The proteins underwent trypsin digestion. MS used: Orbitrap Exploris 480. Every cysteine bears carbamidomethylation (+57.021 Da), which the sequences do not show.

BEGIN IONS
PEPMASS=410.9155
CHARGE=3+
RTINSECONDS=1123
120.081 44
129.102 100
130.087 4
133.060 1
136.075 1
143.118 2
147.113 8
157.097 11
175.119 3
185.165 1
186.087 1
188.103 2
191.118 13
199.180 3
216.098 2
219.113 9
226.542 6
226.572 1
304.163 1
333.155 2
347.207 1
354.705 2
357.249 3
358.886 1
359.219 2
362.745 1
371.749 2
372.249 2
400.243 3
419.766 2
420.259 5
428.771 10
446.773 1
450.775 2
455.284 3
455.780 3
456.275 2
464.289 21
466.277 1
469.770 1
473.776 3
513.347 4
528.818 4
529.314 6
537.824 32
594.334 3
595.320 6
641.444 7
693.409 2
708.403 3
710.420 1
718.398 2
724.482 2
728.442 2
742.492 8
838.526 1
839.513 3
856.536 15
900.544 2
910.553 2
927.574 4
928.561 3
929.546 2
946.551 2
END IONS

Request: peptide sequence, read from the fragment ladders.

Precursor neutral mass is 1229.725 Da (m/z 410.9155, charge state 3+).

From the C-terminus, the y series, with water plus one proton (19.018) as its origin:
y1 147.113: +128.095 = K
y3 357.249: +210.136 = a gap consistent with L/I + P
y4 513.347: +156.098 = R
y5 641.444: +128.097 = K
y6 742.492: +101.048 = T
y7 856.536: +114.044 = N
y8 927.574: +71.038 = A
The last y ion falls 303.16 short of MH+, which corresponds to a gap consistent with F + R

The b series goes from the N-terminus, and its starting value is a proton (1.007):
b? 157.097: +156.090 = a gap consistent with R, or G + V
b? 304.163: +147.066 = F

Combined: {156.090}FANTKR{210.136}K. These steps give only the mass of each gap.

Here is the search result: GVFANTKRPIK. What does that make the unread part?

GV weighs 156.090, for the gap of 156.090.
PI weighs 210.137, for the gap of 210.136.
Peptide mass: 1229.724 Da (calculated).

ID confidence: 0.99
Explained peaks:
imm. F 120.08
a2 129.10
y1-NH3 130.09
y1 147.11
b2 157.10
int(AN) 186.09
int(NT-CO) 188.10
int(FA-CO) 191.12
int(NT) 216.10
int(FA) 219.11
b3 304.16
int(FAN) 333.16
y3 357.25
y9^3+ 358.89
y6-H2O^2+ 362.75
y6^2+ 371.75
y7-H2O^2+ 419.77
y7-NH3^2+ 420.26
y7^2+ 428.77
y8-H2O^2+ 455.28
y8-NH3^2+ 455.78
y8^2+ 464.29
y4 513.35
y9-H2O^2+ 528.82
y9-NH3^2+ 529.31
y9^2+ 537.82
y5 641.44
y6-H2O 724.48
y6 742.49
y7-H2O 838.53
y7-NH3 839.51
y7 856.54
y8-NH3 910.55
y8 927.57